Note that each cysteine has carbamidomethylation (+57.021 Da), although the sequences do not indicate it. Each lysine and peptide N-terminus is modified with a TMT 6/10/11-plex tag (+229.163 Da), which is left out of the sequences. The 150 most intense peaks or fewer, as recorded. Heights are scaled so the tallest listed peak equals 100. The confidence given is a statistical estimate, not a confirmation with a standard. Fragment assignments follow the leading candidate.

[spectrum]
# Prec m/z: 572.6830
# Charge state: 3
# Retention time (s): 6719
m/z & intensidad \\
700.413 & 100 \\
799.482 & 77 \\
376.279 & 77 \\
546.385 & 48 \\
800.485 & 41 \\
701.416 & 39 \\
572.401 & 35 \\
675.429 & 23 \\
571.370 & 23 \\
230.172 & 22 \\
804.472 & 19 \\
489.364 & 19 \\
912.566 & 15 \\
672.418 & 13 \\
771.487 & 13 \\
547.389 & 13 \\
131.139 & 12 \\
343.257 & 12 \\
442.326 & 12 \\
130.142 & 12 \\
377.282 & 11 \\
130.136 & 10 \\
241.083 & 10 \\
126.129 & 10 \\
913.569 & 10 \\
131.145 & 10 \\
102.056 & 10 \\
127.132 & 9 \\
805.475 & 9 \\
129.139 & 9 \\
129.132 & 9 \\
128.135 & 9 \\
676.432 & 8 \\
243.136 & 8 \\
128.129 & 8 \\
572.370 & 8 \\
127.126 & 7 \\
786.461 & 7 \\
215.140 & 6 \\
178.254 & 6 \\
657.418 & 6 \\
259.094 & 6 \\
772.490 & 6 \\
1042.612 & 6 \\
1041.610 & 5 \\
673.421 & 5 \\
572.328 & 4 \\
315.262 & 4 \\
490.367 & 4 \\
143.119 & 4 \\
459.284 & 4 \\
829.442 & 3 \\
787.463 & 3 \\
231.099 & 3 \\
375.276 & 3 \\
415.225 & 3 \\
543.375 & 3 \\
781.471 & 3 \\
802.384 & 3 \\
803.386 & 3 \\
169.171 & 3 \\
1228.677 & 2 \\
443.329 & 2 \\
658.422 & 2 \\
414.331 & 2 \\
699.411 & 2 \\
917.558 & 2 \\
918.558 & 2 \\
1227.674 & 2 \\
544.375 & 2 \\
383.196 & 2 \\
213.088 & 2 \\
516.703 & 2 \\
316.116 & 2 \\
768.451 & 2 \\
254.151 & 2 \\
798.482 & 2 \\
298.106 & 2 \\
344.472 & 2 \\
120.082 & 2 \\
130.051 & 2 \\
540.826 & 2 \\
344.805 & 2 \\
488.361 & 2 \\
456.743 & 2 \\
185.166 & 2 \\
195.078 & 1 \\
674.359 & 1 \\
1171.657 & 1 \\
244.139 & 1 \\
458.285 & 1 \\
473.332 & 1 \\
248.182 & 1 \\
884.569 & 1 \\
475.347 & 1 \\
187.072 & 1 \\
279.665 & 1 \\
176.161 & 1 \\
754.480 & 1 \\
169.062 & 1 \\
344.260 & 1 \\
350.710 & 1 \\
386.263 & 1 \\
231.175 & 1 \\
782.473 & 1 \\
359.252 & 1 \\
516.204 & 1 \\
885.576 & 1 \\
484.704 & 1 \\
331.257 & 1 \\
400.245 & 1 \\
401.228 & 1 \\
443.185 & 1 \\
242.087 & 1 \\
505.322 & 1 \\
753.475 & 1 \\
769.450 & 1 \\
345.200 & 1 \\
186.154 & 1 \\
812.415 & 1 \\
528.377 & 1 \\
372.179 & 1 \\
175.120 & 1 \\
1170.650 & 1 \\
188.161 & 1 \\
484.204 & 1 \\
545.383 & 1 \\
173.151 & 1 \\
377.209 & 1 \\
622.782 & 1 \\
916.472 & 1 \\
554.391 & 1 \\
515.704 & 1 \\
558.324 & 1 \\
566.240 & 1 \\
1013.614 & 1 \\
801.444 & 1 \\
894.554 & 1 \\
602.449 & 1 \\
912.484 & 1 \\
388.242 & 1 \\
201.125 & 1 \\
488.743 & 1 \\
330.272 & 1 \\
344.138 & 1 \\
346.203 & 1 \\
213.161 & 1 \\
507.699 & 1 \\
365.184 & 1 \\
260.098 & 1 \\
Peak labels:
E immonium	102.06
reporter ion	126.13
reporter ion	127.13
reporter ion	127.13
reporter ion	128.13
reporter ion	128.14
reporter ion	129.13
reporter ion	129.14
reporter ion	130.14
reporter ion	130.14
reporter ion	131.14
reporter ion	131.15
EG-H2O internal	169.06
VI-CO internal	185.17
EG internal	187.07
VI internal	213.16
IE-CO internal	215.14
whole tag	230.17
EE-CO internal	231.10
whole tag M+1	231.18
EE-H2O internal	241.08
EE-H2O internal M+1	242.09
IE internal	243.14
IE internal M+1	244.14
EE internal	259.09
EE internal M+1	260.10
EEG-H2O internal	298.11
a1	315.26
EEG internal	316.12
b1	343.26
b1 M+1	344.26
y1-NH3	359.25
IEE internal	372.18
y1	376.28
y1 M+1	377.28
a2	414.33
b2	442.33
b2 M+1	443.33
y6++	459.28
y2	489.36
y2 M+1	490.37
y3-H2O	528.38
a3	543.38
y3	546.39
y3 M+1	547.39
y4-H2O	657.42
y4-H2O M+1	658.42
a4	672.42
a4 M+1	673.42
y4	675.43
y4 M+1	676.43
b4	700.41
b4 M+1	701.42
a5	771.49
a5 M+1	772.49
b5-H2O	781.47
b5-H2O M+1	782.47
y5-H2O	786.46
y5-H2O M+1	787.46
b5	799.48
b5 M+1	800.49
y5	804.47
y5 M+1	805.48
a6	884.57
a6 M+1	885.58
b6-H2O	894.55
b6	912.57
b6 M+1	913.57
y6	917.56
y6 M+1	918.56
a7	1013.61
b7	1041.61
b7 M+1	1042.61
b8	1170.65
b9	1227.67
b9 M+1	1228.68
Proposed peptide: LVEEVIEEGIK (prob. 99%)
Elemental formula: C72[13C]8H136N14[15N]2O24
Calculated monoisotopic mass: 1715.0122 Da
Error: +8.7 ppm
Explained intensity: 83%
Bonds covered: 9 of 10
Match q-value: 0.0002
Protein match: Transcriptional regulator, TetR family (Dhaf_4533, B8FWN6)
Position in protein: 130-140
Taxon: Desulfitobacterium hafniense
Stretches of unproven order: none

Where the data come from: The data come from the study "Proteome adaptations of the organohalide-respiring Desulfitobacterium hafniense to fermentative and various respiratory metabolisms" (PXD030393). This one is from Desulfitobacterium hafniense DCB-2. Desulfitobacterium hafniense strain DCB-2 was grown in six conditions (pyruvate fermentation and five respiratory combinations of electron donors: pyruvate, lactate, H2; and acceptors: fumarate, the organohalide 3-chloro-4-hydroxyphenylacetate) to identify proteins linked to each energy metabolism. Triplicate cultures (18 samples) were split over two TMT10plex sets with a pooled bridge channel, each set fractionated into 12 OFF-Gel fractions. The sample: strain: DCB-2; material: cells; extract: OFF-Gel peptide fraction; fraction: 01. The enzyme used for digestion was trypsin. The instrument was Orbitrap Fusion Lumos, and the fragmentation method was HCD.